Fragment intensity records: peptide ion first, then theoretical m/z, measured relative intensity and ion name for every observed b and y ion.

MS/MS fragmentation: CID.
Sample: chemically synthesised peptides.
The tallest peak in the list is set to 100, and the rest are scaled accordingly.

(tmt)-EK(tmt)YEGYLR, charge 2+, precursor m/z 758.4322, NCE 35
288.203; 6 "y(2)"
359.213; 7 "b(1)"
451.266; 1 "y(3)"
504.792; 14 "b(4)(2+)"
508.288; 100 "y(4)"
533.303; 4 "b(5)(2+)"
579.329; 55 "y(7)(2+)"
614.834; 49 "b(6)(2+)"
637.330; 11 "y(5)"
671.376; 49 "b(7)(2+)"
716.471; 39 "b(2)"
800.394; 6 "y(6)"
879.534; 14 "b(3)"
1008.577; 85 "b(4)"
1065.598; 6 "b(5)"
1157.652; 15 "y(7)"
1228.661; 15 "b(6)"
1341.745; 44 "b(7)"

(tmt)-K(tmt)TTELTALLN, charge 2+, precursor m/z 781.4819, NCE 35
516.329; 3 "b(5)(2+)"
566.853; 8 "b(6)(2+)"
602.371; 22 "b(7)(2+)"
644.398; 3 "y(6)"
658.913; 100 "b(8)(2+)"
715.455; 69 "b(9)(2+)"
918.566; 2 "b(4)"
1031.650; 3 "b(5)"
1132.698; 2 "b(6)"
1203.735; 3 "b(7)"
1316.819; 2 "b(8)"

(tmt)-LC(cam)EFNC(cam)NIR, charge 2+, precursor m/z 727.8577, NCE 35
288.203; 5 "y(2)"
338.663; 4 "y(5)(2+)"
343.254; 30 "b(1)"
402.246; 9 "y(3)"
412.198; 3 "y(6)(2+)"
476.719; 10 "y(7)(2+)"
503.285; 19 "b(2)"
556.734; 13 "y(8)(2+)"
562.277; 15 "y(4)"
632.328; 85 "b(3)"
676.320; 26 "y(5)"
779.396; 37 "b(4)"
823.388; 62 "y(6)"
893.439; 53 "b(5)"
952.431; 30 "y(7)"
1053.469; 14 "b(6)"
1112.461; 100 "y(8)"
1167.512; 41 "b(7)"
1280.596; 47 "b(8)"

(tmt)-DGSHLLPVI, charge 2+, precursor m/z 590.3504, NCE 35
231.170; 1 "y(2)"
313.658; 3 "b(4)(2+)"
328.223; 38 "y(3)"
345.197; 3 "b(1)"
370.200; 10 "b(5)(2+)"
418.255; 4 "y(8)(2+)"
426.742; 19 "b(6)(2+)"
441.307; 8 "y(4)"
475.269; 13 "b(7)(2+)"
489.251; 3 "b(3)"
524.803; 45 "b(8)(2+)"
554.391; 2 "y(5)"
626.310; 3 "b(4)"
739.394; 10 "b(5)"
835.504; 2 "y(8)"
852.478; 100 "b(6)"

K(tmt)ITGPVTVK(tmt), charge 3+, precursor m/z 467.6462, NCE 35
288.700; 10 "y(3)(2+)"
315.213; 2 "b(4)(2+)"
338.234; 1 "y(4)(2+)"
363.739; 7 "b(5)(2+)"
376.276; 95 "y(1)"
386.760; 36 "y(5)(2+)"
413.273; 100 "b(6)(2+)"
415.271; 26 "y(6)(2+)"
471.349; 4 "b(2)"
475.344; 50 "y(2)"
513.331; 59 "b(8)(2+)"
522.337; 3 "y(8)(2+)"
572.397; 18 "b(3)"
576.392; 61 "y(3)"
629.418; 18 "b(4)"
675.460; 4 "y(4)"
772.513; 2 "y(5)"
825.540; 6 "b(6)"

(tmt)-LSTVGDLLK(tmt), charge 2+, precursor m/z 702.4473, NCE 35
343.254; 29 "b(1)"
359.239; 1 "y(4)(2+)"
376.276; 30 "y(1)"
430.286; 14 "b(2)"
489.360; 21 "y(2)"
531.334; 29 "b(3)"
602.444; 100 "y(3)"
630.402; 31 "b(4)"
687.424; 23 "b(5)"
717.471; 7 "y(4)"
774.492; 47 "y(5)"
802.451; 99 "b(6)"
873.561; 16 "y(6)"
915.535; 20 "b(7)"
974.608; 16 "y(7)"
1028.619; 19 "b(8)"
1061.640; 39 "y(8)"

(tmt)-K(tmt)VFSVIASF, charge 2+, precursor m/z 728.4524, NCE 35
253.118; 2 "y(2)"
460.802; 24 "b(4)(2+)"
510.336; 72 "b(5)(2+)"
566.878; 100 "b(6)(2+)"
587.428; 4 "b(1)"
602.397; 86 "b(7)(2+)"
623.340; 1 "y(6)"
645.913; 72 "b(8)(2+)"
686.497; 3 "b(2)"
833.565; 4 "b(3)"
920.597; 3 "b(4)"
1019.665; 10 "b(5)"
1132.749; 6 "b(6)"
1203.786; 4 "b(7)"

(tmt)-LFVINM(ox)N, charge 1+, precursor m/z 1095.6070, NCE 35
343.254; 12 "b(1)"
394.139; 1 "y(3)"
490.323; 44 "b(2)"
507.223; 2 "y(4)"
589.391; 79 "b(3)"
606.292; 2 "y(5)"
702.475; 100 "b(4)"
753.360; 65 "y(6)"
816.518; 71 "b(5)"
963.553; 50 "b(6)"

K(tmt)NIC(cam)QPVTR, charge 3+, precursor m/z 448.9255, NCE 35
175.119; 7 "y(1)"
236.658; 15 "b(2)(2+)"
276.167; 5 "y(2)"
293.200; 14 "b(3)(2+)"
300.677; 4 "y(5)(2+)"
373.215; 37 "b(4)(2+)"
375.235; 6 "y(3)"
380.692; 21 "y(6)(2+)"
437.244; 99 "b(5)(2+)"
472.308; 100 "b(2)"
485.771; 2 "b(6)(2+)"
494.256; 3 "y(8)(2+)"
535.305; 5 "b(7)(2+)"
585.392; 31 "b(3)"
600.346; 40 "y(5)"
745.423; 4 "b(4)"
760.377; 18 "y(6)"
873.481; 5 "b(5)"

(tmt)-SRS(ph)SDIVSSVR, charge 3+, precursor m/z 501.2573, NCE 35
175.119; 5 "y(1)"
237.155; 4 "b(2)(2+)"
274.187; 2 "y(2)"
320.654; 16 "b(3)(2+)"
361.219; 1 "y(3)"
364.171; 8 "b(4)(2+)"
388.219; 1 "y(7)(2+)"
421.684; 100 "b(5)(2+)"
431.735; 2 "y(8)(2+)"
448.251; 21 "y(4)"
473.303; 11 "b(2)"
478.226; 46 "b(6)(2+)"
515.234; 1 "y(9)(2+)"
527.760; 15 "b(7)(2+)"
547.320; 39 "y(5)"
571.276; 3 "b(8)(2+)"
614.792; 5 "b(9)(2+)"
660.404; 54 "y(6)"
664.326; 3 "b(10)(2+)"
727.334; 2 "b(4)"
775.431; 5 "y(7)"
862.463; 10 "y(8)"

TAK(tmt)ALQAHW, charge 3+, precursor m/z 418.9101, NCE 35
173.092; 9 "b(2)"
205.097; 14 "y(1)"
265.679; 37 "b(3)(2+)"
271.130; 2 "y(4)(2+)"
301.197; 18 "b(4)(2+)"
327.672; 5 "y(5)(2+)"
342.156; 18 "y(2)"
357.739; 51 "b(5)(2+)"
363.190; 5 "y(6)(2+)"
413.193; 23 "y(3)"
457.287; 4 "b(7)(2+)"
525.817; 29 "b(8)(2+)"
530.350; 18 "b(3)"
541.252; 52 "y(4)"
541.819; 100 "y(7)(2+)"
577.338; 3 "y(8)(2+)"
601.387; 5 "b(4)"
654.336; 22 "y(5)"
725.373; 11 "y(6)"

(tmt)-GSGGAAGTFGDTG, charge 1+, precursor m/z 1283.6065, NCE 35
431.245; 2 "b(3)"
488.267; 6 "b(4)"
559.304; 11 "b(5)"
630.341; 14 "b(6)"
687.362; 9 "b(7)"
788.410; 14 "b(8)"
935.478; 16 "b(9)"
992.500; 9 "b(10)"
1107.527; 100 "b(11)"
1208.574; 14 "b(12)"

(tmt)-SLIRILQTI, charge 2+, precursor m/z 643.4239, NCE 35
233.150; 2 "y(2)"
317.202; 4 "b(1)"
350.239; 6 "b(4)(2+)"
406.781; 2 "b(5)(2+)"
430.286; 4 "b(2)"
463.323; 7 "b(6)(2+)"
527.353; 22 "b(7)(2+)"
543.370; 5 "b(3)"
577.877; 24 "b(8)(2+)"
587.376; 100 "y(5)"
699.471; 2 "b(4)"
743.477; 3 "y(6)"
812.556; 2 "b(5)"
856.561; 5 "y(7)"
925.640; 5 "b(6)"
969.646; 6 "y(8)"
1053.698; 4 "b(7)"